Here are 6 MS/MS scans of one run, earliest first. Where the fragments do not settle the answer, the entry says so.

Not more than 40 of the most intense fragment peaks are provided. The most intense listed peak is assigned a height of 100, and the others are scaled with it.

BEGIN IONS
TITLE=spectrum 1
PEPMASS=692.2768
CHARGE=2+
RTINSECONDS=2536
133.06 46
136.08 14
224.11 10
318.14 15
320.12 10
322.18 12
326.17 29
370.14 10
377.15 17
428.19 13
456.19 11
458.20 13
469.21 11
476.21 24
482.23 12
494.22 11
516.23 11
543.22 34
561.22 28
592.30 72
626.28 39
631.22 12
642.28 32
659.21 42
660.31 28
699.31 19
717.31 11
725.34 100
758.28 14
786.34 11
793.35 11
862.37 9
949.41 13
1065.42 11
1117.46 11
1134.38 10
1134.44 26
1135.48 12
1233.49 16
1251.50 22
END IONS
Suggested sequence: SSS(ph)PGYVGSYSVN (50%); else SS(ph)SPGYVGSYSVN (15%); else S(ph)SSPGYVGSYSVN (10%); else anything else (25%)
The peaks do not settle the modification site.
Neutral mass: 1382.539 Da
Peak identities for the first candidate: y7 = 725.34 | y1 = 133.06 | b6 = 659.21 | y6 = 626.28 | b6-H3PO4 = 561.22 | b7-H3PO4 = 660.31 | b12 = 1251.50 | b12-H2O = 1233.49 | b7 = 758.28 | Imm-Y = 136.08 | a6 = 631.22 | y4 = 482.23 | b8-H3PO4 = 717.31

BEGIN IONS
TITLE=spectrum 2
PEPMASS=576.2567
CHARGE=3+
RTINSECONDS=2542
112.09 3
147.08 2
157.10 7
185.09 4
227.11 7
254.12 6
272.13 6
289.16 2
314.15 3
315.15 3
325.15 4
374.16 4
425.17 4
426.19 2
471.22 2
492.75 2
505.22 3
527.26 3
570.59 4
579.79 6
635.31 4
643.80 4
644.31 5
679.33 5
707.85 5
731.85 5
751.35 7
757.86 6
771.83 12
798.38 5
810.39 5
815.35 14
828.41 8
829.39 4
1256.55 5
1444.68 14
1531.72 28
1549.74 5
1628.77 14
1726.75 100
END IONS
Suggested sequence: PSSAQSSRPSSAQS(ph)NR (60%); else PSSAQSSRPSS(ph)AQSNR (30%)
The peaks do not settle the modification site.
Neutral mass: 1725.748 Da
Peak identities for the first candidate: precursor = 1726.75 | y15-H3PO4 = 1531.72 | y15²⁺ = 815.35 | y14-H3PO4 = 1444.68 | y14²⁺ = 771.83 | y8-H3PO4 = 828.41 | a2 = 157.10 | y11-H3PO4²⁺ = 579.79 | b3-H2O = 254.12 | b3 = 272.13 | y6-H3PO4 = 644.31 | y13-H3PO4²⁺ = 679.33 | y11 = 1256.55 | b2 = 185.09 | b4-H2O = 325.15 | int(SSAQ) = 374.16 | precursor-NH3³⁺ = 570.59 | y2 = 289.16 | b5 = 471.22 | y9-H3PO4²⁺ = 492.75

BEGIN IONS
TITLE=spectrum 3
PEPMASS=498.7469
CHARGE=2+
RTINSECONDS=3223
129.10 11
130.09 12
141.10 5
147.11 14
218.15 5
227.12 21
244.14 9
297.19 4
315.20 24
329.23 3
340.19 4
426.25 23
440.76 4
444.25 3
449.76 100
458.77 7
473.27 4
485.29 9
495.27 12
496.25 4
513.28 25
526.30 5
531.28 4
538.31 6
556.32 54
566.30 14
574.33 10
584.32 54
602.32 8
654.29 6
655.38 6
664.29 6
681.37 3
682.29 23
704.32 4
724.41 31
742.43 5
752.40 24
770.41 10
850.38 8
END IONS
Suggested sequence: SRLS(ph)SAPAK (85%); else SRLSS(ph)APAK (15%)
The peaks do not settle the modification site.
Share of listed intensity explained: 67%
Bonds covered: 5 of 8
Neutral mass: 995.479 Da
Residues whose order the peaks leave open: S1-R2, L3-S4, S5-A6
Peak identities for the first candidate: precursor-H3PO4²⁺ = 449.76 | b6-H3PO4 = 584.32 | b5-H3PO4 = 513.28 | y3 = 315.20 | b8-H3PO4 = 752.40 | b4-H3PO4 = 426.25 | b6 = 682.29 | b2-NH3 = 227.12 | y1 = 147.11 | y1-NH3 = 130.09 | y1-H2O = 129.10 | b2 = 244.14 | b8 = 850.38 | a6 = 654.29 | b6-H2O = 664.29 | y7-H3PO4 = 655.38 | y2 = 218.15 | y3-H2O = 297.19 | b3-NH3 = 340.19 | y5 = 473.27 | a3 = 329.23 | b7-H3PO4 = 681.37

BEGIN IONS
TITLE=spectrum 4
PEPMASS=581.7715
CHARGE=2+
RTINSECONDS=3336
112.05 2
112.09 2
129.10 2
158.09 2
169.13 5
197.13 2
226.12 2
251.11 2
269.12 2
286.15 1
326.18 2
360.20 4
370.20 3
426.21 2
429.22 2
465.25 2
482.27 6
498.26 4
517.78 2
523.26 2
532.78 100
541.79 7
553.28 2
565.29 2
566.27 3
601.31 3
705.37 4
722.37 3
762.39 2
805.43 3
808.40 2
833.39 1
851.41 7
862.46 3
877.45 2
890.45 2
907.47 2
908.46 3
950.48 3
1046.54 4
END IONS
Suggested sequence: PVERPGS(ph)GAGR (99%)
Share of listed intensity explained: 67%
Bonds covered: 4 of 10
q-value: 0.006
Neutral mass: 1161.528 Da
Residues whose order the peaks leave open: P1-V2, P5-S7, G8-R11
Peak identities: precursor-H3PO4²⁺ = 532.78 | b4 = 482.27 | a2 = 169.13 | b7-H3PO4 = 705.37 | y4 = 360.20 | y8-H3PO4²⁺ = 370.20 | b4-NH3 = 465.25 | b10-H3PO4 = 890.45 | b8-H3PO4 = 762.39 | b3 = 326.18 | b2 = 197.13 | y1-NH3 = 158.09 | y5-H3PO4 = 429.22 | y3-NH3 = 286.15

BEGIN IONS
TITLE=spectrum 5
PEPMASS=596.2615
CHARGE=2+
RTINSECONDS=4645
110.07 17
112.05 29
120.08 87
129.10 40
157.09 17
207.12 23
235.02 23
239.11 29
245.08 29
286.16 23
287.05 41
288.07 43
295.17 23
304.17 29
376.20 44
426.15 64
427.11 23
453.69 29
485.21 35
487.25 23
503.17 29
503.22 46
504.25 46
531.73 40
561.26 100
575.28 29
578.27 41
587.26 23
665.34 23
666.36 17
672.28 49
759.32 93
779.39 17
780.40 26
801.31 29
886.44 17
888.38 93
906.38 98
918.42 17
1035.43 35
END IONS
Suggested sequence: GVFSFVC(gsh)K (25%); else anything else (75%)
Neutral mass: 1190.508 Da
Peak identities: y5 = 888.38 | Imm-F = 120.08 | a2 = 129.10 | y6 = 1035.43 | b3 = 304.17 | y4 = 801.31 | precursor-H2O²⁺ = 587.26 | b3-H2O = 286.16 | b2 = 157.09

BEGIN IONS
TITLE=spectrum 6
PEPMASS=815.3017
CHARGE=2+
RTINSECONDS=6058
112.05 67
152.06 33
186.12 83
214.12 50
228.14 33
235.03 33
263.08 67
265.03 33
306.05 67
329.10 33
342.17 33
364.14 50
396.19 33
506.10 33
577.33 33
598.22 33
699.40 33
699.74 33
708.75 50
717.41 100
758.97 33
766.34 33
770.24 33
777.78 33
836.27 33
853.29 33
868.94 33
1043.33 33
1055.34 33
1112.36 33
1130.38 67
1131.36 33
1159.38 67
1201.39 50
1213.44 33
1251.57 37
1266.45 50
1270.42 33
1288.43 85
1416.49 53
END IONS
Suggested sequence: NVQSASDGC(gsh)VTDE (85%); else anything else (15%)
Share of listed intensity explained: 39%
Bonds covered: 7 of 12
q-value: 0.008
Neutral mass: 1628.589 Da
Residues whose order the peaks leave open: N1-V2, D7-V10, D12-E13
Peak identities: y10 = 1288.43 | a2 = 186.12 | y2 = 263.08 | y8 = 1130.38 | y11 = 1416.49 | b2 = 214.12 | y3 = 364.14 | y9 = 1201.39 | b10 = 1266.45 | y5-H2O = 853.29 | y7 = 1043.33 | y8-H2O = 1112.36 | y10-H2O = 1270.42

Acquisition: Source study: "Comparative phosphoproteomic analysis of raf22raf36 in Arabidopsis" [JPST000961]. The sample was obtained from Arabidopsis thaliana. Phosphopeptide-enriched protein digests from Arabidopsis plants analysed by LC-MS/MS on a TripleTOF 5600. The enzyme used for digestion was trypsin. Which instrument? TripleTOF 5600.